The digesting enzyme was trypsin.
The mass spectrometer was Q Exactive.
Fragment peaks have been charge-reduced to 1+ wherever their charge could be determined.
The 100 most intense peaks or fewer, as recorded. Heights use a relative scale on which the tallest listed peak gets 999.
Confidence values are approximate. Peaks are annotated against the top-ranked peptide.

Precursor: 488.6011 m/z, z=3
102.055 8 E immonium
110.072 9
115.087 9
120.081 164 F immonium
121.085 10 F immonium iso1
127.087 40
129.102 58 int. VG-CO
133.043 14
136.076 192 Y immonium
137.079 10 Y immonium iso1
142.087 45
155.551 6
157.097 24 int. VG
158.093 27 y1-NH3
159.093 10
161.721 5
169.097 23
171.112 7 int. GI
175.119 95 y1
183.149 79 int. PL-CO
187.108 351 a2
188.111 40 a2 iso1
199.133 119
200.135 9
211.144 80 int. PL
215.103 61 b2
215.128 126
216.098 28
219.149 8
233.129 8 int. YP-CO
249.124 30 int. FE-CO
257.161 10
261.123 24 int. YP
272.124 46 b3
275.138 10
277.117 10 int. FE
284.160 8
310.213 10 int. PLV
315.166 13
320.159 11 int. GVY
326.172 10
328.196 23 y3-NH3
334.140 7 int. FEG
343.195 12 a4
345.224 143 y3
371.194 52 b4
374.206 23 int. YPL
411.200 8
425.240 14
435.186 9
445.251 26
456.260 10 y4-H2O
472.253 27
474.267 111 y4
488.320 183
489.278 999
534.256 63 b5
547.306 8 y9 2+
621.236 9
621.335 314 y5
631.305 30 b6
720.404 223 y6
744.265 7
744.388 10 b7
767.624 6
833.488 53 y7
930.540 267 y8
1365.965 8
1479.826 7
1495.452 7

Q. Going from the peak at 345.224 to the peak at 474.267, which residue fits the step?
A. The spacing of 129.043 matches glutamate (E), whose residue mass is 129.043.

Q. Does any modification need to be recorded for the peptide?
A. No reportable modification.

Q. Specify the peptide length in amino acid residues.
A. Residues: 13.

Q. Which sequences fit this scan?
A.
1) DVGVYPLVFEGIR	0.99

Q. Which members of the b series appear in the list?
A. b2, b3, b4, b5, b6 and b7.

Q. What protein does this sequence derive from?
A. MAM domain-containing protein (NEMVEDRAFT_v1g207188, A7S5N4), residues 206 to 218.